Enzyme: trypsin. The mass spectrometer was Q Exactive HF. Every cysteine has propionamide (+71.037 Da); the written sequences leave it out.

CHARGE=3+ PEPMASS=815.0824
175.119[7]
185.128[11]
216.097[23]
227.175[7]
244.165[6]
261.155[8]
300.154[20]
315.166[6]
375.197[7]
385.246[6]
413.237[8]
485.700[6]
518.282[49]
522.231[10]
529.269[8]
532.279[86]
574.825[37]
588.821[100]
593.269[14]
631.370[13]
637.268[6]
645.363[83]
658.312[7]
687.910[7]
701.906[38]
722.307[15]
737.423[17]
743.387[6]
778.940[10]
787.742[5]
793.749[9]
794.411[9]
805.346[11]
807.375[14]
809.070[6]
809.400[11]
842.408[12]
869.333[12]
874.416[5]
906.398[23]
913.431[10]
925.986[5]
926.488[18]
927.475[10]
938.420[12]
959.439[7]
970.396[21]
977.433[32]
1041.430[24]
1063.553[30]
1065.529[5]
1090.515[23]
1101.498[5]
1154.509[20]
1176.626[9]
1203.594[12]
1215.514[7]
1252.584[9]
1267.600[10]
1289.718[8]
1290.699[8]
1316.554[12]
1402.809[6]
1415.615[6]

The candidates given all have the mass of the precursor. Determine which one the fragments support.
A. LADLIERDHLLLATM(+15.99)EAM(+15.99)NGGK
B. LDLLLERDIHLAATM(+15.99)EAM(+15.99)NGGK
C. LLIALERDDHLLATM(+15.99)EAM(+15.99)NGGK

LADLIERDHLLLATM(+15.99)EAM(+15.99)NGGK (A). Tally of matched b and y ions: 24 for A, 14 for B and 20 for C.

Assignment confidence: almost certain
Peak assignments: {"588.821": "b10++", "532.279": "b9++", "645.363": "b11++", "701.906": "b12++", "977.433": "y10-CH4SO", "1063.553": "b9", "1041.430": "y10", "906.398": "y9-CH4SO", "1090.515": "y11-CH4SO", "970.396": "y9", "300.154": "b3", "1154.509": "y11", "926.488": "b8", "737.423": "b13++", "722.307": "y7", "593.269": "y6", "1203.594": "y12-CH4SO", "805.346": "y8-CH4SO", "809.400": "prec-NH3+++", "185.128": "b2", "1267.600": "y12", "522.231": "y5", "778.940": "b14-H2O++", "793.749": "prec-CH4SO+++", "1176.626": "b10", "529.269": "y6-CH4SO", "1289.718": "b11", "261.155": "y3", "413.237": "b4", "227.175": "int(LI)", "658.312": "y7-CH4SO", "375.197": "y4", "385.246": "a4", "1402.809": "b12", "485.700": "y9++", "809.070": "prec-H2O+++", "925.986": "b16++"}